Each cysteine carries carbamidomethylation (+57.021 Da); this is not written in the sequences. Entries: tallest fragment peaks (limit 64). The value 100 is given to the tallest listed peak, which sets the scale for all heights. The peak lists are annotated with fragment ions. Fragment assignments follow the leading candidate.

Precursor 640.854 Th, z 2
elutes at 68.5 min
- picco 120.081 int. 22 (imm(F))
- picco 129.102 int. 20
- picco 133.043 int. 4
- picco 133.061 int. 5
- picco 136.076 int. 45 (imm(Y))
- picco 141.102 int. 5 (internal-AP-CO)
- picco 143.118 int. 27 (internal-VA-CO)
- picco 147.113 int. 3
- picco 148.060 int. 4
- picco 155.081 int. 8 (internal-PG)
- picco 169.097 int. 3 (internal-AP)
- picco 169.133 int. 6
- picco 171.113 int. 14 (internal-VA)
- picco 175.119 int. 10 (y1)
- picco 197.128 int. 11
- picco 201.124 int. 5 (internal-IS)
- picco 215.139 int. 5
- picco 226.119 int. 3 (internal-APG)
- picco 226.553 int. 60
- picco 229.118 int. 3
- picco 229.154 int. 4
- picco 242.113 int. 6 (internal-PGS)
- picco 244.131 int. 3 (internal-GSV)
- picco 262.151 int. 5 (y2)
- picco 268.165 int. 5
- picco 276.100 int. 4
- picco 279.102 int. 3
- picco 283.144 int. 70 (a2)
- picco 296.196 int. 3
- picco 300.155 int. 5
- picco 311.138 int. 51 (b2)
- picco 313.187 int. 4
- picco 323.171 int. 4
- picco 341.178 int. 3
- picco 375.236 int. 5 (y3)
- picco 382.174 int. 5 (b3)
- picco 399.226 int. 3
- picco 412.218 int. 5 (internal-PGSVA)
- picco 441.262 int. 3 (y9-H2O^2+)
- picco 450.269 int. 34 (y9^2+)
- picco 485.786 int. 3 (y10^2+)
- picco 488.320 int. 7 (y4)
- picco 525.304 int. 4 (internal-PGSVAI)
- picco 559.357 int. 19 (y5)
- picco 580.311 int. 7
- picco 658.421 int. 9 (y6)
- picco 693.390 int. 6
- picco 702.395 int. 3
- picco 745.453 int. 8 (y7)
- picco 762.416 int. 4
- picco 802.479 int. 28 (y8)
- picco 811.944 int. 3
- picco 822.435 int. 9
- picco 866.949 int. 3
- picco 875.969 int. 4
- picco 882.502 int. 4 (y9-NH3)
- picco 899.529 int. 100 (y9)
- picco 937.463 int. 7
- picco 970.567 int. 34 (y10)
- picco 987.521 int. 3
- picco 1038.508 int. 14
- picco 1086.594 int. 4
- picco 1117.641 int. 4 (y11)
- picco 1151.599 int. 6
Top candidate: YFAPGSVAIISR
Estimated confidence: very strong, 99%
Mods: none; Chemical formula: C60H93N15O16; Monoisotopic mass: 1279.6925 Da; Matched intensity: 70%; Bonds covered: 11 of 11; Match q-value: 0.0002; Precursor neutral mass: 1279.693 Da; Order not shown by the fragments: none

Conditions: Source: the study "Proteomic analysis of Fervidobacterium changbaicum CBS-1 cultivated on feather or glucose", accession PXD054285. Sample organism: Fervidobacterium changbaicum. Bead-beating protein extraction, short SDS-PAGE migration, single band excision, cysteine alkylation, trypsin digestion; Exploris 480 data-dependent acquisition, label-free spectral counting. Sample conditions: strain: CBS-1; genome: CP026721. The peptides result from digestion with trypsin. Mass spectrometer: Orbitrap Exploris 480.